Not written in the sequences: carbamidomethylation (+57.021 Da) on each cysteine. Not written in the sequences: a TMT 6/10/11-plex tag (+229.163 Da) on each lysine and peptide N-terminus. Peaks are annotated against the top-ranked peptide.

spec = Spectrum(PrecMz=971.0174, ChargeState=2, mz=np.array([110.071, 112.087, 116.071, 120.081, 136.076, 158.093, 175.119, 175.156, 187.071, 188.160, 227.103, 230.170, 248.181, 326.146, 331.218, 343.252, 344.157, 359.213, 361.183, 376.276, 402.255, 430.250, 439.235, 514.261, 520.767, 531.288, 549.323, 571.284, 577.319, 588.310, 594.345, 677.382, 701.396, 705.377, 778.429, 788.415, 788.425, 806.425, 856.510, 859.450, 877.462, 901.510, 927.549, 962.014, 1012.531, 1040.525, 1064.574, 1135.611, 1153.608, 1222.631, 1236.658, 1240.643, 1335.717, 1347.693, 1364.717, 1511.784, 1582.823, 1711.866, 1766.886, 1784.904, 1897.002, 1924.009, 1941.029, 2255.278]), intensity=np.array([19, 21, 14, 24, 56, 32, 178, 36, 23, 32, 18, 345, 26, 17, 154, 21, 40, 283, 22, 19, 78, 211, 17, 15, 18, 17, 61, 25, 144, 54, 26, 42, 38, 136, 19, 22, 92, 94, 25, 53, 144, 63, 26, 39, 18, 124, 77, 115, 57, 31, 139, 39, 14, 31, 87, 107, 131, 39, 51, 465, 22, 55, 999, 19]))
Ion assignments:
  112.09 immonium R-NH3
  120.08 immonium F
  136.08 immonium Y
  158.09 y1-NH3
  175.12 y1
  187.07 int. GE
  230.17 intact tag
  331.22 a1
  344.16 y3-NH3
  359.21 b1
  361.18 y3
  402.26 a2
  430.25 b2
  514.26 y5-NH3
  531.29 y5
  549.32 a3
  571.28 y6-NH3
  577.32 b3
  588.31 y6
  677.38 a4
  701.40 y7
  705.38 b4
  778.43 a5
  788.42 b5-H2O
  788.43 y8
  806.43 b5
  859.45 b6-H2O
  877.46 b6
  901.51 y9
  962.01 prec-H2O 2+
  1012.53 a7
  1040.53 b7
  1064.57 y10
  1135.61 y11
  1153.61 b8
  1222.63 b9-H2O
  1236.66 y12
  1240.64 b9
  1335.72 b10-H2O
  1347.69 y13-NH3
  1364.72 y13
  1511.78 y14
  1582.82 y15
  1941.03 prec
Rank 1: EAFQTAYLSLGGLGER
Estimated confidence: 99%
Modifications: only the fixed ones | Molecular formula: C84[13C]4H138N21[15N]O27 | Mass error: -0.2 ppm | Order not shown by the fragments: G12-L13, G14-E15

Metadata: The sample is from Homo sapiens. Sample conditions: material: esophageal biopsy; multiplexed: Barrett's esophagus, paired adjacent normal and non-Barrett's control biopsies. Peptides were generated by digestion with trypsin. The measurements were made on Q Exactive HF-X. Peaks come from MaxQuant's processed lists, in which most multiply charged fragments are given as 1+.